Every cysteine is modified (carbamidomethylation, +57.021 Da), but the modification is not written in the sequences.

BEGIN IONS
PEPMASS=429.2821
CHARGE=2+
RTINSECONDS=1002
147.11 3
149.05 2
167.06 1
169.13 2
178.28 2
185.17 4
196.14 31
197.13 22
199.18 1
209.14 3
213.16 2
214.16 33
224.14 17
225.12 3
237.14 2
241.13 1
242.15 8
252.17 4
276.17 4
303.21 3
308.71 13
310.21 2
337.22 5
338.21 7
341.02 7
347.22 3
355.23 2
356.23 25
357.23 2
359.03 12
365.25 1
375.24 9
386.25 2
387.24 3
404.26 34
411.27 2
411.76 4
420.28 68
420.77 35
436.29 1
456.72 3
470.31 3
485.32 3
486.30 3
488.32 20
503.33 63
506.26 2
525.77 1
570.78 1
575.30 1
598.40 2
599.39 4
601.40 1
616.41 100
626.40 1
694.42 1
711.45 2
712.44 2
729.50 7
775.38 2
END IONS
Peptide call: QIIVTRK
P(correct): 98%
Also possible: n/a
Formula: C38H72N12O10
Precursor error: +0.2 ppm
Intensity explained: 76%
Backbone bonds with an ion: 6 of 6
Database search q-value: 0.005
Observed mass: 856.550 Da
Fragment annotation: 147.11 y1, 303.21 y2, 404.26 y3, 503.33 y4, 252.17 y4²⁺, 616.41 y5, 308.71 y5²⁺, 729.50 y6, 365.25 y6²⁺, 242.15 b2, 355.23 b3, 711.45 b6, 356.23 b6²⁺, 386.25 y3-H2O, 387.24 y3-NH3, 485.32 y4-H2O, 486.30 y4-NH3, 598.40 y5-H2O, 599.39 y5-NH3, 224.14 b2-H2O, 225.12 b2-NH3, 337.22 b3-H2O, 338.21 b3-NH3, 436.29 b4-H2O, 694.42 b6-NH3, 347.22 b6-H2O²⁺, 214.16 a2, 420.28 precursor-H2O²⁺, 420.77 precursor-NH3²⁺, 185.17 internal IV-CO, 213.16 internal IV, 357.23 internal VTR, 470.31 internal IVTR

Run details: Species in the dataset: Homo sapiens and Mus musculus. Sample conditions: genotype: JMJD5 wild type. For digestion, trypsin was used. Fragmentation was carried out by HCD, with Orbitrap Fusion Lumos as the instrument.